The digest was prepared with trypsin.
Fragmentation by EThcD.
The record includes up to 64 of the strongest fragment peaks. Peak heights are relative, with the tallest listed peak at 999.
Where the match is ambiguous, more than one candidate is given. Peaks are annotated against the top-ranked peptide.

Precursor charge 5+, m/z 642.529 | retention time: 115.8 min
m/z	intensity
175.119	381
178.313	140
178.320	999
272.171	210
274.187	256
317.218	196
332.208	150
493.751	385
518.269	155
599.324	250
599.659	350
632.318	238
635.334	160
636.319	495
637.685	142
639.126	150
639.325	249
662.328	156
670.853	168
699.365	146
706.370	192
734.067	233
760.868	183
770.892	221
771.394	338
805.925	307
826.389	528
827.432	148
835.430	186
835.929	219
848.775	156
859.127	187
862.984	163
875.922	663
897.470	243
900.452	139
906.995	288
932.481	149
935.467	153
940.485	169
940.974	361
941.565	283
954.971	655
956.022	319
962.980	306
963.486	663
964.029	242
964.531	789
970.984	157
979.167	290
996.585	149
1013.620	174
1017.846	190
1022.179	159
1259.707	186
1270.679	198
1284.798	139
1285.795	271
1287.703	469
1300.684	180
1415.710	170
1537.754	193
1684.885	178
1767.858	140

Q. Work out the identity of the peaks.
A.
  175.119 y1 +R
  835.430 z14++
  935.467 z16++ +AE
  970.984 z17++ +A
  848.775 z22+++
  979.167 z25+++ +YLD
  1022.179 z26+++ +E
  635.334 c10++
  670.853 c11++ +A
  706.370 c12++ +A
  770.892 c13++ +E
  827.432 c14++ +L
  734.067 c19+++
  859.127 c22+++ +LFD
  897.470 c23+++ +D
  940.485 c24+++ +E
  1017.846 c26+++ +TM
  1270.679 b22-H2O++
  639.126 parent-NH3^5
  639.325 parent-NH3^5 isotope
  771.394 c13++ isotope
  835.929 z14++ isotope

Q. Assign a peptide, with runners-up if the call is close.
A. QEYLDKHPQLAAELKPLAHLFDDETMR
Certainty: very high, 99%

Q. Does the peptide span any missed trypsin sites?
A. The chain stayed uncut after K6, which makes 1.